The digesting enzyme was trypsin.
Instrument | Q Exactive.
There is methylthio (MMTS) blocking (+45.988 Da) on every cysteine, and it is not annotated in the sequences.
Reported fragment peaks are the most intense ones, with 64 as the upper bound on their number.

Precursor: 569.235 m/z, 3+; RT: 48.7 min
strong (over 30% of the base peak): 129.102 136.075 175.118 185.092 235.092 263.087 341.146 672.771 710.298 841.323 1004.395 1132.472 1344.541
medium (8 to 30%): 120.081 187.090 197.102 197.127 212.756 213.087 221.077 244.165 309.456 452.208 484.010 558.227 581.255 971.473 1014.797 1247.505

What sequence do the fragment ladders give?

Charge 3+ and m/z 569.235 put the neutral mass of the precursor at 1704.683 Da.

y ions, from the C-terminus, starting at water plus a proton (19.018):
y1 175.118: +156.100 = R
y3 452.208: +277.090 = a gap that fits C(+45.99) + K, or N + Y (order open)
y4 581.255: +129.047 = E
y5 710.298: +129.043 = E
y6 841.323: +131.025 = M
y7 1004.395: +163.072 = Y
y8 1132.472: +128.077 = Q
y9 1247.505: +115.033 = D
y10 1344.541: +97.036 = P
From the last y ion to the intact peptide (MH+): 361.15 = residues left unassigned

What the steps support is <gap 361.15>PDQYMEE<gap 277.090>R; they leave the rest open.

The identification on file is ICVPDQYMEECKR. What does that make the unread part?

361.15 = IC[+45.9877]V (calculated 361.149)
277.090 = C[+45.9877]K (calculated 277.092)
Whole peptide: calculated 1704.680 Da, measured 1704.683.

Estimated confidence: 99%
Peak annotations: 175.118 [y1] | 452.208 [y3] | 581.255 [y4] | 710.298 [y5] | 841.323 [y6] | 1004.395 [y7] | 1132.472 [y8] | 1247.505 [y9] | 1344.541 [y10] | 672.771 [y10++] | 263.087 [b2] | 558.227 [y8-NH3++] | 235.092 [a2] | 185.092 [internal-PD-CO] | 197.127 [internal-VP] | 213.087 [internal-PD] | 341.146 [internal-PDQ] | 136.075 [immonium Y]